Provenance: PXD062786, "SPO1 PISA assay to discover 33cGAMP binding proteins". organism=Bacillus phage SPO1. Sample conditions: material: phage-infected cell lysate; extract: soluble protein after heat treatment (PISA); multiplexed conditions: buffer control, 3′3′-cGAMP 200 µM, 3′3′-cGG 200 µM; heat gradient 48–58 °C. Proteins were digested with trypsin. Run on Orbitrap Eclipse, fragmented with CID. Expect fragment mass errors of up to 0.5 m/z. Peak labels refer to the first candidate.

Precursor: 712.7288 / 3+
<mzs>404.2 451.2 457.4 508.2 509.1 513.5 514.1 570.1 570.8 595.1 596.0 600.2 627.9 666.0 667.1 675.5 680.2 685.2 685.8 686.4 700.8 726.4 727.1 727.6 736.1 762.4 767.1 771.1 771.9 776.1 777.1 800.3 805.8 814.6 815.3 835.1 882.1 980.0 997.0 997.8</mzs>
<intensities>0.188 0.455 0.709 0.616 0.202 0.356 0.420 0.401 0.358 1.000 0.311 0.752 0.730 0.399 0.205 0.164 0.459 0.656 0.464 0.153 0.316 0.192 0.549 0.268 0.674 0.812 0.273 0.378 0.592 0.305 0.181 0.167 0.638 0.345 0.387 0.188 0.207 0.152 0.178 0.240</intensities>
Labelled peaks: 451.2: y1, 508.2: y2, 595.1: y3, 666.0: y4, 767.1: y5, 882.1: y6, 776.1: b4, 513.5: b6 2+, 570.1: b7 2+, 627.9: b8 2+, 685.2: b9 2+, 771.1: b11 2+, 815.3: b12 2+, 509.1: y2 iso1, 596.0: y3 iso1, 667.1: y4 iso1, 777.1: b4 iso1
Match: (+304.21)-ETLQHLLDDTASGK(+304.21) [0.99]
PTMs: a TMTpro tag on the N-terminus and a TMTpro tag on K14
Molecular formula: C80[13C]14H156N20[15N]4O31
Theoretical neutral mass: 2135.1719 Da
Mass error: -3.4 ppm
Intensity explained: 44%
Bond coverage: 9 of 13
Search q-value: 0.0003
Neutral mass: 2135.165 Da
Residues whose order the peaks leave open: E1-Q4, H5-L6